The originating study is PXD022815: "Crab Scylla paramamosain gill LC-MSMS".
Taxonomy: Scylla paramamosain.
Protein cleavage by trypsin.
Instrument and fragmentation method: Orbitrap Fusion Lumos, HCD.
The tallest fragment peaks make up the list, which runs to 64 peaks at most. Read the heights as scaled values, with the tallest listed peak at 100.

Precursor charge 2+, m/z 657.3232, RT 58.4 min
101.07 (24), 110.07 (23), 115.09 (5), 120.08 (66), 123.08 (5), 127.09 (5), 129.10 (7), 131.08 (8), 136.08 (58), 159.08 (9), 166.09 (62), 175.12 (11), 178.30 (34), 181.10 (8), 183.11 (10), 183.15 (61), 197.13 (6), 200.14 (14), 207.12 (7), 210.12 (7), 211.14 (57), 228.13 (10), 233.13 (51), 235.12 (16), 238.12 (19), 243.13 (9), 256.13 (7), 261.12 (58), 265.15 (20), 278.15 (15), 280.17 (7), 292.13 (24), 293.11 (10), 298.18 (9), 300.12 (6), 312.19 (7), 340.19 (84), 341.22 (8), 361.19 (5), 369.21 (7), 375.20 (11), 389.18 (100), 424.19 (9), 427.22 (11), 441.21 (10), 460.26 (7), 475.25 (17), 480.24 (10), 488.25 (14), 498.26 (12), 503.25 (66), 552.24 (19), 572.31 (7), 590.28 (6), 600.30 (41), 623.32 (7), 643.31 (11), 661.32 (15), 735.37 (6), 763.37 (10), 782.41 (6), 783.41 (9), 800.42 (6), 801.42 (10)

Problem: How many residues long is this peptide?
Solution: 11 residues.

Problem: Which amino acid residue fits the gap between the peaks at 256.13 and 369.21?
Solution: For a gap of 113.08, the match is leucine or isoleucine (L/I), with residue mass 113.08.

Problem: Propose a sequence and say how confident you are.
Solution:
1. ASPLEYPYQVF: 99%

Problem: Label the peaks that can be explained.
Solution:
166.09 → y1 +F
265.15 → y2 +V
159.08 → b2 +AS
256.13 → b3 +P
369.21 → b4 +L
498.26 → b5 +E
661.32 → b6 +Y
375.20 → y3-18
238.12 → b3-18
480.24 → b5-18
643.31 → b6-18
131.08 → a2
228.13 → a3
341.22 → a4
280.17 → int. SPL-18
298.18 → int. SPL
340.19 → int. PLE
389.18 → int. PYQ
424.19 → int. YPY
427.22 → int. SPLE
488.25 → int. PYQV
503.25 → int. PLEY
552.24 → int. YPYQ
600.30 → int. PLEYP
763.37 → int. PLEYPY
101.07 → imm. Q
120.08 → imm. F
136.08 → imm. Y

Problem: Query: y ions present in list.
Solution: y1 and y2.

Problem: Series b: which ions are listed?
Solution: b2, b3, b4, b5 and b6.

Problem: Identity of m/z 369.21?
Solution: The annotation at m/z 369.21 is b4, which stands for the first 4 residues (ASPL), charge 1+.